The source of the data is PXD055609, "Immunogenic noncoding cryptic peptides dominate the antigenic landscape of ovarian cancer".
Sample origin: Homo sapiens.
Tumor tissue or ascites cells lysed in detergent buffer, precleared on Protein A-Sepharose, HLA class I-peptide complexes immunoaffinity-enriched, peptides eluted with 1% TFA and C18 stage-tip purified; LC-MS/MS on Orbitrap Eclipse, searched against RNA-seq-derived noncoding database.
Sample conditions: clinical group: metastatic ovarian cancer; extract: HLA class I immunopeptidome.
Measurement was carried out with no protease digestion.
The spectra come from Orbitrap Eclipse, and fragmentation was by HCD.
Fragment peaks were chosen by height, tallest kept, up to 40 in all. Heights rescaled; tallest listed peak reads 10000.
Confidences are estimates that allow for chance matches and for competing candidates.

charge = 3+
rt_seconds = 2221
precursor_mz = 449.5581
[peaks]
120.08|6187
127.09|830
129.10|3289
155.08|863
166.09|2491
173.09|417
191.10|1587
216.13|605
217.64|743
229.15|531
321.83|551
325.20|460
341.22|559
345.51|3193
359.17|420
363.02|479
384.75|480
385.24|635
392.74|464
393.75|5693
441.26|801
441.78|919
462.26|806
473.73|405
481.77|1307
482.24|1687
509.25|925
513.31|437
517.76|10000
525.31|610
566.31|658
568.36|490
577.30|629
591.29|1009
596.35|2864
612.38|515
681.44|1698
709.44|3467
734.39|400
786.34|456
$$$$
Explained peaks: 166.09 (y1 +F) | 786.34 (y6) | 325.20 (b3 +APR) | 462.26 (b4 +H) | 517.76 (b9^2) | 591.29 (b10^2 +F) | 509.25 (b9-NH3^2) | 359.17 (DRS internal) | 120.08 (imm. F)
Match: APRHVDRSDFF
Estimated confidence: 99%
Formula: C60H87N19O17; Mass error: -0.2 ppm; Explained intensity: 38%; Cleavages seen: 5 of 10; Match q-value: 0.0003; Source protein: Poly(A) polymerase alpha (PAPOLA, P51003); Measured neutral mass: 1345.652 Da; Order not fixed by the main ion series: A1-R3, D6-D9